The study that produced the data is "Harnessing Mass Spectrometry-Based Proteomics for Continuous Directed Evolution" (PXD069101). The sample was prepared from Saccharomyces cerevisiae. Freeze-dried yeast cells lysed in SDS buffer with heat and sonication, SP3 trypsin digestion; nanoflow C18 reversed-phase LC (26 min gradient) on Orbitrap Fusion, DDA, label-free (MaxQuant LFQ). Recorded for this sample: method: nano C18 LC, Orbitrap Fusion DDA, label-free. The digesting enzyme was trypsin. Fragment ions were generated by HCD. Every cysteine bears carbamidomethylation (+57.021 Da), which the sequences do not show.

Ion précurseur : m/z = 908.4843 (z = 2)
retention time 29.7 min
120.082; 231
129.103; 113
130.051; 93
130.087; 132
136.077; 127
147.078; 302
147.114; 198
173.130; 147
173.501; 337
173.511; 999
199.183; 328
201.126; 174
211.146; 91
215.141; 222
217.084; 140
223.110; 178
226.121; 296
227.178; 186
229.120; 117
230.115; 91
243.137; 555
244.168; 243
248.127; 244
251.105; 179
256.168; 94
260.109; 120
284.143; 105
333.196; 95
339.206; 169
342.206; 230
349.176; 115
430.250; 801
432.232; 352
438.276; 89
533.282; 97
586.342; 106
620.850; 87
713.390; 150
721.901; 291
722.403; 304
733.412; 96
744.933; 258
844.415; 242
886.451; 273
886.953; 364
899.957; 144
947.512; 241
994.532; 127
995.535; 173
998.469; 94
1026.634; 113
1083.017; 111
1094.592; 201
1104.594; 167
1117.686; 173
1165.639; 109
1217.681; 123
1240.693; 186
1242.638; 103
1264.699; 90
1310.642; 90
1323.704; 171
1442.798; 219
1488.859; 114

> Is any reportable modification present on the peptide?
Modifications to report: none.

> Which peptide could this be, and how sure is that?
LEMPQINSGIFGVPWK
Confidence in the match: firm, 99%

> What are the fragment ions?
147.114: y1
333.196: y2
430.250: y3
586.342: y5
733.412: y6
1104.594: y10
1217.681: y11
1442.798: y13
721.901: y13^2
243.137: b2
129.103: y1-18
130.087: y1-17
713.390: y13-17^2
215.141: a2
339.206: int PQI
120.082: immonium F
722.403: y13^2+i

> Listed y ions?
y1, y2, y3, y5, y6, y10, y11 and y13.

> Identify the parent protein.
ADP-ribose 1''-phosphate phosphatase (POA1, P38218), residues 142 to 157.